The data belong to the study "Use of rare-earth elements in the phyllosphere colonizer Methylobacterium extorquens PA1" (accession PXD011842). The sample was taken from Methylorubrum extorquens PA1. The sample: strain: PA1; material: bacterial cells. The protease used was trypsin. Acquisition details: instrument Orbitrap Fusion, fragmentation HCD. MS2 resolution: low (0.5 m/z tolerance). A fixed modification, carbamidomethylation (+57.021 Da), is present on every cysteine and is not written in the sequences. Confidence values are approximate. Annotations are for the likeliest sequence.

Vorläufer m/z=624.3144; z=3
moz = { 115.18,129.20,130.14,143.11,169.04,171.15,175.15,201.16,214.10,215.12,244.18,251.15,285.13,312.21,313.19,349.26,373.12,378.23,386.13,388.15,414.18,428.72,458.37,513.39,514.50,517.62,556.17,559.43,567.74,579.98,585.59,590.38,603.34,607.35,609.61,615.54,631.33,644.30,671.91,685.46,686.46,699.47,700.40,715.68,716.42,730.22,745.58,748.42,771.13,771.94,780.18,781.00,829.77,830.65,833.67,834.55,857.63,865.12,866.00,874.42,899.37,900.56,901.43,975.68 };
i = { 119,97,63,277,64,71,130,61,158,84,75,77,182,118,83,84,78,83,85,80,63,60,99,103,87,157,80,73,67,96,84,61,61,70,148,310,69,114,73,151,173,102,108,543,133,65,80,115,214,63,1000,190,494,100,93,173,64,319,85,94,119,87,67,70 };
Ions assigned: y1 175.15, y4 388.15, y7 685.46, y12^2 615.54, y13^2 671.91, y14^2 715.68, y15^2 780.18, y16^2 829.77, y17^2 865.12, b2 143.11, b3 214.10, a2 115.18
Peptide: AAAVESLSERGDPAEAAAR [99%]
Molecular formula: C76H127N25O30
Calculated mass: 1869.9181 Da
Precursor error: +1.8 ppm
Matched intensity: 42%
Cleavages seen: 9 of 18
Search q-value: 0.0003
Neutral mass: 1869.921 Da